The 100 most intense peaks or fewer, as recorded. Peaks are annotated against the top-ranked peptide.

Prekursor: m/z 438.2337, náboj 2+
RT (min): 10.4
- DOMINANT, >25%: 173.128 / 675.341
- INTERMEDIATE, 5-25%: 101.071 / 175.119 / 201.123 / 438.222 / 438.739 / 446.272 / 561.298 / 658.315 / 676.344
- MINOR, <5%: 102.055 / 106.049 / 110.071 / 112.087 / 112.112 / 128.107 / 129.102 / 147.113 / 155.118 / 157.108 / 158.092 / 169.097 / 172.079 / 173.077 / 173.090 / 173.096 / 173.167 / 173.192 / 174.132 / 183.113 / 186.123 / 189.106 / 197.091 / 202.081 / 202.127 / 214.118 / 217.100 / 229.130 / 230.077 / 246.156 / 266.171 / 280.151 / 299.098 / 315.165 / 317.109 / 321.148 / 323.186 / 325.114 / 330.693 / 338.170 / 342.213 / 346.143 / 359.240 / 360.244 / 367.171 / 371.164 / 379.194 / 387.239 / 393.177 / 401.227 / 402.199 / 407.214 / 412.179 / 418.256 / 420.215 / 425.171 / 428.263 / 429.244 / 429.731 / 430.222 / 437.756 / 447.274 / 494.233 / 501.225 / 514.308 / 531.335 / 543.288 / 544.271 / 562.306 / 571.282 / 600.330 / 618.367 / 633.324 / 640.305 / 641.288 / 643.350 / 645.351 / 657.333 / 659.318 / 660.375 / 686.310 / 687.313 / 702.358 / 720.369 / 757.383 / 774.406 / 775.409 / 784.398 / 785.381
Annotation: 112.087 R-NH3 immonium, 157.108 y1-H2O, 158.092 y1-NH3, 173.128 a2, 174.132 a2 M+1, 175.119 y1, 183.113 b2-H2O, 186.123 int VN-CO, 201.123 b2, 202.081 int ND-CO, 202.127 b2 M+1, 214.118 int VN, 229.130 y2-NH3, 230.077 int ND, 246.156 y2, 299.098 int NDS-H2O, 315.165 b3, 317.109 int NDS, 338.170 y6++, 342.213 y3-NH3, 359.240 y3, 360.244 y3 M+1, 379.194 y7-NH3++, 412.179 b4-H2O, 428.263 y4-H2O, 429.244 y4-NH3, 446.272 y4, 447.274 y4 M+1, 543.288 y5-H2O, 544.271 y5-NH3, 561.298 y5, 562.306 y5 M+1, 657.333 y6-H2O, 658.315 y6-NH3, 659.318 y6-NH3 M+1, 675.341 y6, 676.344 y6 M+1, 757.383 y7-NH3, 774.406 y7, 775.409 y7 M+1
ID: TVNDSLAR (confidence 99%)
PTMs: none
Calculated mass: 874.4508 Da
Precursor error: +2.3 ppm
Bond coverage: 7 of 7
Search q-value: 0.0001
Source protein: Alanine--tRNA ligase (alaS, B2UKT4)
Residues: 790-797
Organism: Akkermansia muciniphila
Observed mass: 874.453 Da
Order not shown by the fragments: none

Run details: This one is from Akkermansia muciniphila ATCC BAA-835. The proteins were cleaved with trypsin. Acquisition: HCD on Orbitrap Exploris 480.